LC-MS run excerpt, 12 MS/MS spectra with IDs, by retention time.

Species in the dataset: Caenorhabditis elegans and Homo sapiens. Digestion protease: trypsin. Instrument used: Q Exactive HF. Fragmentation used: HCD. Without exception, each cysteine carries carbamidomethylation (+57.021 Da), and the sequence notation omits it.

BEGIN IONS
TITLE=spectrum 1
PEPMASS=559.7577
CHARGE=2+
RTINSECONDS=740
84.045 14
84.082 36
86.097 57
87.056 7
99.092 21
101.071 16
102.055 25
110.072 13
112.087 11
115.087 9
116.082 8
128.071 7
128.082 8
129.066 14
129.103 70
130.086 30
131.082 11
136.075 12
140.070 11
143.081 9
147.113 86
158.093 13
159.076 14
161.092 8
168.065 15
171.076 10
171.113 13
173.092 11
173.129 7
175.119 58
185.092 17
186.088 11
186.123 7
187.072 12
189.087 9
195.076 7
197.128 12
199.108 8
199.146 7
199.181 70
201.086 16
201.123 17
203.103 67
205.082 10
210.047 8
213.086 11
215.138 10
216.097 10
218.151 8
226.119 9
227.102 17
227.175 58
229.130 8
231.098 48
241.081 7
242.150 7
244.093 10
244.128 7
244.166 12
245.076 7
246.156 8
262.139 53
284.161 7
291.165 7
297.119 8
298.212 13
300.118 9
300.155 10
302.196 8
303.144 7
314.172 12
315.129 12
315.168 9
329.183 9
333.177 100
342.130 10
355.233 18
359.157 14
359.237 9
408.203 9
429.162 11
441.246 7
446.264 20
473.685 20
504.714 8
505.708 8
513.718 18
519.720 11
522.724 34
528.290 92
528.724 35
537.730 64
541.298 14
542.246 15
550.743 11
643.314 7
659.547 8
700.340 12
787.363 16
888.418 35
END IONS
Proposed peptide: TETSGDPNAAR
P(correct): 99%
Mass error: +0.8 ppm
Protein match: Putative transcription factor egl-18 (egl-18, G5EGF4)
Annotated peaks: 84.045 imm. E-H2O, 87.056 imm. N, 102.055 imm. E, 112.087 imm. R-NH3, 158.093 y1-NH3+, 175.119 y1+, 203.103 a2+, 213.086 b2-H2O+, 229.130 y2-NH3+, 231.098 b2+, 246.156 y2+, 528.290 y5+, 643.314 y6+, 700.340 y7+, 787.363 y8+, 888.418 y9+

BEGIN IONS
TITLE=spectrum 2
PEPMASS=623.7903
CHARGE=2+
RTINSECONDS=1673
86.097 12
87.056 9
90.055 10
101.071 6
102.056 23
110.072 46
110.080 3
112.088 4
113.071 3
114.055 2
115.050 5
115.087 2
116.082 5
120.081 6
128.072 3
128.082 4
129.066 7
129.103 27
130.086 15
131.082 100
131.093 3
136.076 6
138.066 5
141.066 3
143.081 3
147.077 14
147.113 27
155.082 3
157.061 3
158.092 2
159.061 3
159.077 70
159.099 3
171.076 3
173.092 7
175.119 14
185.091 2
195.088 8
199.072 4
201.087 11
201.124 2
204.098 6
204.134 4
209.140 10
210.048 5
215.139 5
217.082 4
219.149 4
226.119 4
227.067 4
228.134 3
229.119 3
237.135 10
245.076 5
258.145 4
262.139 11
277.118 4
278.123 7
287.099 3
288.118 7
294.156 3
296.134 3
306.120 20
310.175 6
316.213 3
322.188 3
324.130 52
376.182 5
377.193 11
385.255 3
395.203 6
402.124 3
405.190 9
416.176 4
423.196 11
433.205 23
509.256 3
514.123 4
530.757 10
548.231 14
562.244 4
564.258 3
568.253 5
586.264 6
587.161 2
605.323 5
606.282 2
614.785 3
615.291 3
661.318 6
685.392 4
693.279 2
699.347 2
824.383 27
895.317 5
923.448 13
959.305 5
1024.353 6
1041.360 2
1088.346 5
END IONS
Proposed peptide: EGHVYLDGNDK
P(correct): 99%
Mass error: +2.8 ppm
Protein match: TIL domain-containing protein (CELE_F47G3.4, G4S7A1)
Annotated peaks: 86.097 imm. L/I, 87.056 imm. N, 102.056 a1+, 110.072 imm. H, 129.103 y1-H2O+, 130.086 y1-NH3+, 136.076 imm. Y, 147.113 y1+, 159.077 a2+, 195.088 int(GH), 201.124 int(LD-CO), 209.140 int(HV-CO), 229.119 int(LD), 237.135 int(HV), 262.139 y2+, 287.099 int(DGN), 294.156 int(GHV), 296.134 a3+, 306.120 b3-H2O+, 324.130 b3+, 376.182 y3+, 395.203 a4+, 402.124 int(DGND), 405.190 b4-H2O+, 416.176 y4-NH3+, 423.196 b4+, 433.205 y4+, 530.757 y9++, 548.231 y5+, 568.253 b5-H2O+, 586.264 b5+, 614.785 precursor-H2O++, 615.291 precursor-H2O++ isotope, 661.318 y6+, 699.347 b6+, 824.383 y7+, 923.448 y8+

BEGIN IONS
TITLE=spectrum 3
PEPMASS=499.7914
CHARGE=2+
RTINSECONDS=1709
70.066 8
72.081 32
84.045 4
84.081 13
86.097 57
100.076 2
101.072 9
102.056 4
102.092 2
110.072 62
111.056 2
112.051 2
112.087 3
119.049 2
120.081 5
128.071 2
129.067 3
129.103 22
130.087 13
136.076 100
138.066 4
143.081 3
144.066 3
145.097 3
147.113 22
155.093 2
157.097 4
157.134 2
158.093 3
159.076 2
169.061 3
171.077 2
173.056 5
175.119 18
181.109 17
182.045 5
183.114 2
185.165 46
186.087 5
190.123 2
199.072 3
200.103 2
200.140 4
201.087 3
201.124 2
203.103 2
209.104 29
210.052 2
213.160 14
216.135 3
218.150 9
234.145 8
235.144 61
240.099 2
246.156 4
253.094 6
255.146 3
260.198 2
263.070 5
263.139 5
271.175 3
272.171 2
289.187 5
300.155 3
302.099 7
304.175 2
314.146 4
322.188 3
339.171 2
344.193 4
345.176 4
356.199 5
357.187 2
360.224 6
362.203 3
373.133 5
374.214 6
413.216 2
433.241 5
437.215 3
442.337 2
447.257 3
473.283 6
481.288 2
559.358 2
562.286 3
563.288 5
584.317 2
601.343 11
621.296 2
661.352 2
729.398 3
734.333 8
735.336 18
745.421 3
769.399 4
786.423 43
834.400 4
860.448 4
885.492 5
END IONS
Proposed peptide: IVGQQVQAR
P(correct): 99%
Mass error: +1.4 ppm
Protein match: Putative aldehyde dehydrogenase family 7 member A1 homolog (alh-9, P46562)
Annotated peaks: 72.081 imm. V, 84.045 imm. Q-NH3, 86.097 imm. L/I, 101.072 imm. Q, 112.087 imm. R-NH3, 158.093 y1-NH3+, 175.119 y1+, 185.165 a2+, 213.160 b2+, 246.156 y2+, 314.146 int(GQQ), 357.187 y3-NH3+, 374.214 y3+, 413.216 int(VGQQ), 473.283 y4+, 584.317 y5-NH3+, 601.343 y5+, 729.398 y6+, 769.399 y7-NH3+, 786.423 y7+, 885.492 y8+

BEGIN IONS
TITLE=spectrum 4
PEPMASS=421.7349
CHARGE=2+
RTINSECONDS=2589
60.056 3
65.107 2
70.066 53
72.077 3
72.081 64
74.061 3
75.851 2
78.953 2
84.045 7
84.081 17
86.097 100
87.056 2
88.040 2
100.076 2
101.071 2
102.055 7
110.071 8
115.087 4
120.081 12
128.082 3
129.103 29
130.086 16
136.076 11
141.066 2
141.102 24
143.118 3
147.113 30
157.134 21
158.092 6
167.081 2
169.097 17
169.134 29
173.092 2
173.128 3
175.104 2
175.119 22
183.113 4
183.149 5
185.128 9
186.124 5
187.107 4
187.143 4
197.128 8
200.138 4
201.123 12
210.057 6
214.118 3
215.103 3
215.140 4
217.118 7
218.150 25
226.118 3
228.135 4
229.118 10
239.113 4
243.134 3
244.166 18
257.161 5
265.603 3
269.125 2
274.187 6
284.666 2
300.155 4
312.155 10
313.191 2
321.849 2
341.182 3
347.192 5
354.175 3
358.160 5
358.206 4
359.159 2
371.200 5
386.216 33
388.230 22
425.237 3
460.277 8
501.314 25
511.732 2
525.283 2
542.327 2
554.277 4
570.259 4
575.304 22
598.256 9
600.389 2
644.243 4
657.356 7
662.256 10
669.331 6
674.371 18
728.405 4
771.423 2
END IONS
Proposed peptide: APVDLEAK
P(correct): 99%
Mass error: +0.8 ppm
Protein match: Probable manganese-transporting ATPase catp-8 (catp-8, P90747)
Annotated peaks: 70.066 imm. P, 72.081 imm. V, 84.045 imm. E-H2O, 84.081 imm. K-NH3, 86.097 imm. L/I, 88.040 imm. D, 102.055 imm. E, 129.103 y1-H2O+, 130.086 y1-NH3+, 141.102 a2+, 147.113 y1+, 169.097 b2+, 169.134 int(PV-CO), 187.107 int(VD-CO), 197.128 int(PV), 200.138 y2-H2O+, 201.123 y2-NH3+, 215.103 int(VD), 215.140 int(LE-CO), 218.150 y2+, 229.118 int(DL), 243.134 int(LE), 312.155 int(PVD), 347.192 y3+, 358.160 int(DLE), 386.216 y7++, 425.237 int(PVDL), 460.277 y4+, 575.304 y5+, 674.371 y6+, 771.423 y7+

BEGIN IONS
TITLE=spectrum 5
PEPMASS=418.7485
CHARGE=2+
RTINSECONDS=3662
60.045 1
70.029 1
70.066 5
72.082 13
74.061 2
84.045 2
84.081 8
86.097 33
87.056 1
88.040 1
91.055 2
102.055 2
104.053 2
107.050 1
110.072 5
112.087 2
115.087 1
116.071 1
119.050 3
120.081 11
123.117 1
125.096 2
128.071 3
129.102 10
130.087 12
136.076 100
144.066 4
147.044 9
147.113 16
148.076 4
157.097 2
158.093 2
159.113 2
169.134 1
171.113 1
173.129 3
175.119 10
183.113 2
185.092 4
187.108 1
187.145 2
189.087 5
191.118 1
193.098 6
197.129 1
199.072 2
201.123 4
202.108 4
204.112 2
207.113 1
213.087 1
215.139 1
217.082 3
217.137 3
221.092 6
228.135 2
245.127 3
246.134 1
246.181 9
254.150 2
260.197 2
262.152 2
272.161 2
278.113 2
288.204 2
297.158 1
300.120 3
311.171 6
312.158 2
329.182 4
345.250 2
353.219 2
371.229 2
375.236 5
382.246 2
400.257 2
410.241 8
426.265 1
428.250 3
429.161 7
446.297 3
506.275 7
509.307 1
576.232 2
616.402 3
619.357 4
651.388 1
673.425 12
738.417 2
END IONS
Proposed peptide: YGGLTVVK
P(correct): 99%
Mass error: +2.5 ppm
Protein match: C6 domain-containing protein (CELE_F08F1.4, A0A4V0IJ83)
Annotated peaks: 72.082 imm. V, 74.061 imm. T, 84.081 imm. K-NH3, 86.097 imm. L/I, 129.102 y1-H2O+, 130.087 y1-NH3+, 136.076 imm. Y, 147.113 y1+, 171.113 int(GL), 173.129 int(TV-CO), 183.113 int(TV-H2O), 193.098 a2+, 201.123 int(TV), 215.139 y4-NH3++, 221.092 b2+, 228.135 int(GGL), 246.181 y2+, 254.150 int(GLT-H2O), 272.161 int(GLT), 278.113 b3+, 329.182 int(GGLT), 345.250 y3+, 371.229 int(GLTV), 446.297 y4+, 616.402 y6+, 673.425 y7+

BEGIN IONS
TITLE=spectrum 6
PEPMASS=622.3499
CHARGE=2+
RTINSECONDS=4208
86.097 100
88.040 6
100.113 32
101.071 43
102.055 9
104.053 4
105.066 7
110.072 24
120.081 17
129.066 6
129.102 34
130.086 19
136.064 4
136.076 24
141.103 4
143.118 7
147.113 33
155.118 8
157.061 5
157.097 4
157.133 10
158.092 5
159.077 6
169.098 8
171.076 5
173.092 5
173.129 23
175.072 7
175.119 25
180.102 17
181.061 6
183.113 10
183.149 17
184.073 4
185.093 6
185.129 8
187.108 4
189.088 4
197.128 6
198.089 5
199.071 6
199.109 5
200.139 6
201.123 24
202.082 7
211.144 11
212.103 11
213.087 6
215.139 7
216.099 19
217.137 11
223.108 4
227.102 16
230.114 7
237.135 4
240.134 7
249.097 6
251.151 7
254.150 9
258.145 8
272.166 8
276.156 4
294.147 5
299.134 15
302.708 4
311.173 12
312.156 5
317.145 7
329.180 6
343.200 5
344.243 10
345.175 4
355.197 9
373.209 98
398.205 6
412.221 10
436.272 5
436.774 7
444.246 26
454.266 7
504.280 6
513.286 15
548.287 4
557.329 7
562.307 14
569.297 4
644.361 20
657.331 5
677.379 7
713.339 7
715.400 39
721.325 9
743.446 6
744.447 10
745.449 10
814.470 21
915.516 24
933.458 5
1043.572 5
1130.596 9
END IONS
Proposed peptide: ISQTVASLAPEK
P(correct): 99%
Mass error: +2.6 ppm
Protein match: RRM domain-containing protein (cpf-2, O45577)
Annotated peaks: 86.097 imm. L/I, 101.071 imm. Q, 102.055 imm. E, 129.102 y1-H2O+, 130.086 y1-NH3+, 141.103 int(AP-CO), 147.113 y1+, 157.133 int(LA-CO), 159.077 int(AS), 169.098 int(AP), 173.129 a2+, 183.113 b2-H2O+, 185.129 int(LA), 198.089 int(SQ-H2O), 199.109 int(PE-CO), 201.123 b2+, 212.103 int(QT-H2O), 216.099 int(SQ), 227.102 int(PE), 230.114 int(QT), 258.145 y2-H2O+, 276.156 y2+, 299.134 int(SQT-H2O), 311.173 b3-H2O+, 312.156 b3-NH3+, 317.145 int(SQT), 329.180 b3+, 343.200 int(ASLA), 355.197 y3-H2O+, 373.209 y3+, 412.221 b4-H2O+, 444.246 y4+, 513.286 y10-H2O++, 557.329 y5+, 644.361 y6+, 715.400 y7+, 814.470 y8+, 915.516 y9+, 1043.572 y10+, 1130.596 y11+

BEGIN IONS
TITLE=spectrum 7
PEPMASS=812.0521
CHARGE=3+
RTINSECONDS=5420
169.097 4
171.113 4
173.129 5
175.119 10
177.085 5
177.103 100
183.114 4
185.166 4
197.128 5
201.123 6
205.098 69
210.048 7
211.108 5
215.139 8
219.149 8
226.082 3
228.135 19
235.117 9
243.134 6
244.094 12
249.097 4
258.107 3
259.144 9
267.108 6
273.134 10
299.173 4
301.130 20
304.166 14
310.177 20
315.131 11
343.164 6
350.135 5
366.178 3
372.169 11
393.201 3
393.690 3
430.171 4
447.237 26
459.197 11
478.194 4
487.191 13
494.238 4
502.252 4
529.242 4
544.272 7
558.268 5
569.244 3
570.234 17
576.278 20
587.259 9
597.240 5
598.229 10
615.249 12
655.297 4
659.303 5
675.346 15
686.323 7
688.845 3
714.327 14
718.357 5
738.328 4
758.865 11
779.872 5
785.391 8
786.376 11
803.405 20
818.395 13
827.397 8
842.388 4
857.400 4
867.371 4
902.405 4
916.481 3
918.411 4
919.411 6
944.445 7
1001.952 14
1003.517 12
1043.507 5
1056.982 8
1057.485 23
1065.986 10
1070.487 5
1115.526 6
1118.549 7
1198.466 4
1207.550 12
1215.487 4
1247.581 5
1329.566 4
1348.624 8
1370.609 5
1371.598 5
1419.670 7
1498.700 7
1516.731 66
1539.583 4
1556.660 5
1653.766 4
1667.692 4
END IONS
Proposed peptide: GFVQDAYHPATEDSIQVEHYK
P(correct): 99%
Mass error: +4.4 ppm
Protein match: Fatty acid amide hydrolase 1 (faah-1, Q17449)
Annotated peaks: 169.097 int(PA), 173.129 int(SI-CO), 177.103 a2+, 183.114 int(SI-H2O), 201.123 int(SI), 205.098 b2+, 228.135 int(VQ), 235.117 int(HP), 244.094 int(QD), 249.097 int(EH-H2O), 267.108 int(EH), 273.134 int(YH-CO), 301.130 int(YH), 304.166 b3+, 310.177 y2+, 315.131 int(QDA), 343.164 int(VQD), 350.135 int(DAY), 366.178 int(VEH), 372.169 int(AYH), 393.201 y6-H2O++, 393.690 y6-NH3++, 430.171 int(EHY), 447.237 y3+, 478.194 int(QDAY), 487.191 int(DAYH), 494.238 int(QVEH), 529.242 b5-H2O+, 558.268 y4-H2O+, 576.278 y4+, 675.346 y5+, 758.865 y13++, 785.391 y6-H2O+, 786.376 y6-NH3+, 803.405 y6+, 818.395 y14-H2O++, 827.397 y14++, 916.481 y7+, 918.411 b8+, 944.445 y16++, 1001.952 y17++, 1003.517 y8+, 1056.982 y18-H2O++, 1057.485 y18-NH3++, 1065.986 y18++, 1115.526 y19++, 1118.549 y9+, 1247.581 y10+, 1348.624 y11+, 1419.670 y12+, 1498.700 y13-H2O+, 1516.731 y13+, 1653.766 y14+

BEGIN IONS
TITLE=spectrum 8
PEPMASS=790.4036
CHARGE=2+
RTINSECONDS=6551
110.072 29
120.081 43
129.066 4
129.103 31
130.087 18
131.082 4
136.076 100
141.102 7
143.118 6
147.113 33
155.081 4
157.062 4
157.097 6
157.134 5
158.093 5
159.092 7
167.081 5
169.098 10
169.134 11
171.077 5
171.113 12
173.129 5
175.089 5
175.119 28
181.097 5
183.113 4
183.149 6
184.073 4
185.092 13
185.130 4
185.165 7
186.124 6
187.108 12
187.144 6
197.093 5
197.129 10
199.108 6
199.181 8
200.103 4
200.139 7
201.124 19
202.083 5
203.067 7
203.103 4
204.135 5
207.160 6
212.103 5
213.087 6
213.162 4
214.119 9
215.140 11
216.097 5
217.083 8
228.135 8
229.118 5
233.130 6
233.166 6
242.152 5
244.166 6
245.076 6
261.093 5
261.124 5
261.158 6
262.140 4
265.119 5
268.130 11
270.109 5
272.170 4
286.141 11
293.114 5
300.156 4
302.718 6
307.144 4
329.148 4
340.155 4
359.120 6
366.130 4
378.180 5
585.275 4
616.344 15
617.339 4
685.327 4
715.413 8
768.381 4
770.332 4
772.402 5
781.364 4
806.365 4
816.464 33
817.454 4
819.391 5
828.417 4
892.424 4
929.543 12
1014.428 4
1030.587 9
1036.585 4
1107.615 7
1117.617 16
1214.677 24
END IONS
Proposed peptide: SDYPSTITVAQLER
P(correct): 99%
Mass error: +2.3 ppm
Protein match: Choline/ethanolamine kinase (cka-1, O17610)
Annotated peaks: 136.076 imm. Y, 158.093 y1-NH3+, 175.119 y1+, 203.067 b2+, 268.130 int(PST-H2O), 286.141 int(PST), 366.130 b3+, 616.344 y5+, 715.413 y6+, 816.464 y7+, 929.543 y8+, 1030.587 y9+, 1117.617 y10+, 1214.677 y11+

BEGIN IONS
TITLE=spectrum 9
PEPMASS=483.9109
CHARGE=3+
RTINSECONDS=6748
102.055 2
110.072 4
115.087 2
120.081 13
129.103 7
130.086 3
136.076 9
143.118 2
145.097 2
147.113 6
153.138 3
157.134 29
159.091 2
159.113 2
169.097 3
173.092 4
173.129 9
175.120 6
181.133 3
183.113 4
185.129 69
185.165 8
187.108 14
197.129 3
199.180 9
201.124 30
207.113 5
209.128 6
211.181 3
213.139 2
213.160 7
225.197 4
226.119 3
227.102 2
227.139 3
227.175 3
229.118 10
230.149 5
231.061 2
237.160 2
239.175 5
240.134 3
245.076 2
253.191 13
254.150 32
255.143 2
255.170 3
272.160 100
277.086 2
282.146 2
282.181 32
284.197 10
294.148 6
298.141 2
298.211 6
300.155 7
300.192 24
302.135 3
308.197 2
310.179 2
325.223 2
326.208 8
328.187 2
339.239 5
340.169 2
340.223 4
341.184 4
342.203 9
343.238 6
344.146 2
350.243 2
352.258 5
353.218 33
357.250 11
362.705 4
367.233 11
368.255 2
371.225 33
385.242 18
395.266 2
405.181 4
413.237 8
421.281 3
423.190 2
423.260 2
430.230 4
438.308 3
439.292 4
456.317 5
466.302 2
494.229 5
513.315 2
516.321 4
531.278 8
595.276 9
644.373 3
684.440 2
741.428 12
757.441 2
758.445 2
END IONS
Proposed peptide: LDLAIDDVTAEM[Oxidation]K
P(correct): 90%
Mass error: +2.8 ppm
Protein match: VWFA domain-containing protein (CELE_T19D12.4, O76836)
Annotated peaks: 102.055 imm. E, 129.103 y1-H2O+, 130.086 y1-NH3+, 147.113 y1+, 201.124 a2+, 229.118 b2+, 230.149 y2-CH4SO+, 294.148 y2+, 298.141 y5++, 342.203 b3+, 385.242 a4+, 405.181 y3-H2O+, 413.237 b4+, 423.190 y3+, 430.230 y4-CH4SO+, 494.229 y4+, 531.278 y5-CH4SO+, 595.276 y5+

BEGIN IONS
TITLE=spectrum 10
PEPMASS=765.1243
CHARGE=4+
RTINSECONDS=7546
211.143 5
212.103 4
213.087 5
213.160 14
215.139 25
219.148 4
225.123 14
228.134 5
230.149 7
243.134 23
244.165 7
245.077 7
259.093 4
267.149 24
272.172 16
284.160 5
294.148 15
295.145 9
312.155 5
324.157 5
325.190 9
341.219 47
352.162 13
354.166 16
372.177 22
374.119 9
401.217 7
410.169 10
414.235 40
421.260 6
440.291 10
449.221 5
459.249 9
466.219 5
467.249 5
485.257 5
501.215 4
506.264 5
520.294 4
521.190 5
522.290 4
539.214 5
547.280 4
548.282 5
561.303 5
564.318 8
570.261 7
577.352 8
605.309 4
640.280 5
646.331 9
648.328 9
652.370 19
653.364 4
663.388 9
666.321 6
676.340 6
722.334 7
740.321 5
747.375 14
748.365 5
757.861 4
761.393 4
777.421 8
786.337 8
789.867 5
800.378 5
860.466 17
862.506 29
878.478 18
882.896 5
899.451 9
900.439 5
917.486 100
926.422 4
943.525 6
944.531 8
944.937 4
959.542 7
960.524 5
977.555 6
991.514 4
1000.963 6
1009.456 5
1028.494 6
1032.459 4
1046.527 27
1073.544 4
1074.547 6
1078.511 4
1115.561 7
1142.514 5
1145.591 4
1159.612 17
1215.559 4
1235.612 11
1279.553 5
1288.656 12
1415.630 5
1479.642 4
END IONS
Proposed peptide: VLVDHVNTVQTSWVAEHNEISEFEM[Oxidation]K
P(correct): 99%
Mass error: +4.3 ppm
Protein match: Cathepsin B-like cysteine proteinase 3 (cpr-3, P43507)
Annotated peaks: 212.103 y3++, 213.160 b2+, 230.149 y2-CH4SO+, 294.148 y2+, 506.264 y4-CH4SO+, 564.318 b5+, 570.261 y4+, 640.280 y10++, 663.388 b6+, 722.334 y6-CH4SO+, 740.321 y12++, 757.861 y13-CH4SO++, 777.421 b7+, 786.337 y6+, 789.867 y13++, 860.466 b8-H2O+, 878.478 b8+, 882.896 y14++, 926.422 y15++, 959.542 b9-H2O+, 960.524 b9-NH3+, 977.555 b9+, 1032.459 y17-NH3++, 1078.511 y9-CH4SO+, 1142.514 y9+, 1235.612 b22-H2O++, 1279.553 y10+, 1479.642 y12+
Likely co-fragmented peptide: EIELEPNEGVVFR/2 at m/z 765.90, with 243.134 b2+, 372.177 b3+, 421.260 y3+, 917.486 y8+, 1046.527 y9+, 1159.612 y10+, 1288.656 y11+

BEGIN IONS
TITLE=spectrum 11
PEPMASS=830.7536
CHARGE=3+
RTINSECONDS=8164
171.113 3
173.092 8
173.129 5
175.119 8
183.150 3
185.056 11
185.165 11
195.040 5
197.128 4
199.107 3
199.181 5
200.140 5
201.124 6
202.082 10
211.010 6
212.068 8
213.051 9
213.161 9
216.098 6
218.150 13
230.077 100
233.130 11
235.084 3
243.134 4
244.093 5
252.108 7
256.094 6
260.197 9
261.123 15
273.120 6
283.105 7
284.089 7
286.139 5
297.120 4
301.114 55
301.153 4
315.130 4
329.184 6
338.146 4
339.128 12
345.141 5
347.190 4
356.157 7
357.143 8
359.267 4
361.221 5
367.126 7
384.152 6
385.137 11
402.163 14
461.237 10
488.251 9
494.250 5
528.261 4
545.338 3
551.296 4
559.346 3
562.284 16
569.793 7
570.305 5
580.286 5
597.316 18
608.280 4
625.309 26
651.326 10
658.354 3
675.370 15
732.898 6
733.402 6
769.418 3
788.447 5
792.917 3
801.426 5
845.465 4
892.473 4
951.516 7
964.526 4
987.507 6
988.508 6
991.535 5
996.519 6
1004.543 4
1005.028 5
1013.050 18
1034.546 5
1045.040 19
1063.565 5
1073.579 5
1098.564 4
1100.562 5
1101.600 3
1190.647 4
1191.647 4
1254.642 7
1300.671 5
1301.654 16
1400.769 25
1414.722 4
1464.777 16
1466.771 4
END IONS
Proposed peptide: DNATPYINHPIGVM[Oxidation]YILTNEAK
P(correct): 99%
Mass error: +5.2 ppm
Protein match: Guanosine-3',5'-bis(diphosphate) 3'-pyrophosphohydrolase MESH1 (CELE_ZK909.3, O18307)
Annotated peaks: 171.113 int(IG), 173.092 int(AT), 199.107 int(TP), 200.140 y2-H2O+, 201.124 y2-NH3+, 202.082 a2+, 212.068 b2-H2O+, 213.051 b2-NH3+, 216.098 int(TN), 218.150 y2+, 230.077 b2+, 233.130 int(PY-CO), 244.093 int(NE), 252.108 int(NH), 261.123 int(PY), 273.120 a3+, 283.105 b3-H2O+, 284.089 b3-NH3+, 297.120 int(NEA-H2O), 301.114 b3+, 315.130 int(NEA), 329.184 y3-H2O+, 345.141 int(TNE), 347.190 y3+, 384.152 b4-H2O+, 385.137 b4-NH3+, 402.163 b4+, 461.237 y4+, 488.251 int(PYIN), 528.261 int(YINH), 562.284 y5+, 625.309 int(PYINH), 675.370 y6+, 732.898 y13++, 733.402 y13++ isotope, 769.418 y14-CH4SO++, 788.447 y7+, 792.917 y14-NH3++, 801.426 y14++, 951.516 y8+, 987.507 y17-H2O++, 996.519 y17++, 1013.050 y18-CH4SO++, 1045.040 y18++, 1098.564 y9+, 1190.647 y11-CH4SO+, 1191.647 y11-CH4SO+ isotope, 1254.642 y11+, 1464.777 y13+

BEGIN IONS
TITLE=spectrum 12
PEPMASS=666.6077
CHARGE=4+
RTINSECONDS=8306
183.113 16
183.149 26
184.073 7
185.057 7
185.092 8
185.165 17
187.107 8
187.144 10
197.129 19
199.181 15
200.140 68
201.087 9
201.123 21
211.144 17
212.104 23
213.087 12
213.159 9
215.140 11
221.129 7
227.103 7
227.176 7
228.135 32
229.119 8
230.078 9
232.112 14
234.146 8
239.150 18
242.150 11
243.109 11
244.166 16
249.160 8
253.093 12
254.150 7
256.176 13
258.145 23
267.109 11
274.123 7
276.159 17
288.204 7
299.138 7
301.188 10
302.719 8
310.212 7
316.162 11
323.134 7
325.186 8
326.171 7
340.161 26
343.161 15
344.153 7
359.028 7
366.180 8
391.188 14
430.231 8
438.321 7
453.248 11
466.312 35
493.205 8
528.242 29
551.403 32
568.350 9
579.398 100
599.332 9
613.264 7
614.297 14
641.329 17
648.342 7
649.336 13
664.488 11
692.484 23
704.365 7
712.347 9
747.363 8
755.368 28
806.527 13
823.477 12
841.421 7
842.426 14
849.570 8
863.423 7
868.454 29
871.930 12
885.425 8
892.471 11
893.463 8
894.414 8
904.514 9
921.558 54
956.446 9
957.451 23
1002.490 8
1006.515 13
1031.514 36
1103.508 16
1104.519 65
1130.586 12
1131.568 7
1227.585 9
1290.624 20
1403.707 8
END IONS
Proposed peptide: VRPIIINDPNQLCVYINLHDEK
P(correct): 99%
Mass error: +4.3 ppm
Protein match: Ulp1 protease family, C-terminal catalytic domain containing protein (CELE_Y94H6A.10, Q75MI6)
Annotated peaks: 239.150 b2-NH3+, 256.176 b2+, 258.145 y2-H2O+, 276.159 y2+, 340.161 int(PNQ), 343.161 int(IND), 366.180 int(LHD), 391.188 y3+, 438.321 a4+, 453.248 int(PNQL), 466.312 b4+, 528.242 y4+, 551.403 a5+, 579.398 b5+, 641.329 y5+, 664.488 a6+, 692.484 b6+, 712.347 int(PNQLCV), 755.368 y6+, 806.527 b7+, 863.423 y14-NH3++, 868.454 y7+, 871.930 y14++, 904.514 b8-NH3+, 921.558 b8+, 1031.514 y8+, 1130.586 y9+, 1290.624 y10+, 1403.707 y11+